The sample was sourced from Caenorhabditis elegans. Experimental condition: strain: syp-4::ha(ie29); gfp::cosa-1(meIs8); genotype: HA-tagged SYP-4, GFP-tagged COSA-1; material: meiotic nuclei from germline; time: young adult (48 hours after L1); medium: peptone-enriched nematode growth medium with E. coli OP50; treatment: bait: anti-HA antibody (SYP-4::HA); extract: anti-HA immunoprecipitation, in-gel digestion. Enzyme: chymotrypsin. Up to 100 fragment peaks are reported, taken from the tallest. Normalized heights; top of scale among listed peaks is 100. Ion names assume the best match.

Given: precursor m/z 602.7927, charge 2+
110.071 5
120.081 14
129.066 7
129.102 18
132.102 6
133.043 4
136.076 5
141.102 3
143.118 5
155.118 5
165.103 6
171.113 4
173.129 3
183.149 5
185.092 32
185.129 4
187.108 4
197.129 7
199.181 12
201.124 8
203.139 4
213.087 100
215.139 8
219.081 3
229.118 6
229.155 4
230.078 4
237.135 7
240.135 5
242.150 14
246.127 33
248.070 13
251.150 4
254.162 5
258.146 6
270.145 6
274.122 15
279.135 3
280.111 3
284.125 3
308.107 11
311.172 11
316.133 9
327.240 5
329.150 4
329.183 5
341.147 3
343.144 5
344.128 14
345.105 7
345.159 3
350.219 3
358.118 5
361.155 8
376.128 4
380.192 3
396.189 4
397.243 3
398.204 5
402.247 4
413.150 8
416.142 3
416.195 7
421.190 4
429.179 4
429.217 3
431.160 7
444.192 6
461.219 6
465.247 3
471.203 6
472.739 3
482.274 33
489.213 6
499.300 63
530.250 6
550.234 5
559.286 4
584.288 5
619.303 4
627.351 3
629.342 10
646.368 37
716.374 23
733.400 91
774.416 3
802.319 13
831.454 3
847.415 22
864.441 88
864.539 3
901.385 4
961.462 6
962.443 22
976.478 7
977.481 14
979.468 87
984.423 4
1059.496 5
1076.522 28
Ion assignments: 402.247 is y3+ +RLN, 499.300 is y4+ +P, 646.368 is y5+ +F, 733.400 is y6+ +S, 864.441 is y7+ +M, 979.468 is y8+ +D, 1076.522 is y9+ +P, 129.066 is b2+ +GA, 341.147 is b4+ +PD, 229.118 is y2-NH3+, 482.274 is y4-NH3+, 629.342 is y5-NH3+, 716.374 is y6-NH3+, 847.415 is y7-NH3+, 961.462 is y8-H2O+, 962.443 is y8-NH3+, 1059.496 is y9-NH3+, 530.250 is y9-NH3++, 185.092 is internal PD-CO, 213.087 is internal PD, 219.081 is internal MS, 254.162 is internal PR, 284.125 is internal APD, 344.128 is internal PDM, 431.160 is internal PDMS, 120.081 is imm. F
Peptide candidates:
#1 GAPDMSFPRLN, probability 99%
Modifications: none | Molecular formula: C52H81N15O16S | Precursor error: +0.2 ppm | Cleavages seen: 7 of 10 | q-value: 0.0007 | Observed mass: 1203.571 Da | Peptide ends: one end was not made by the enzyme | Residues whose order the peaks leave open: G1-A2, R9-N11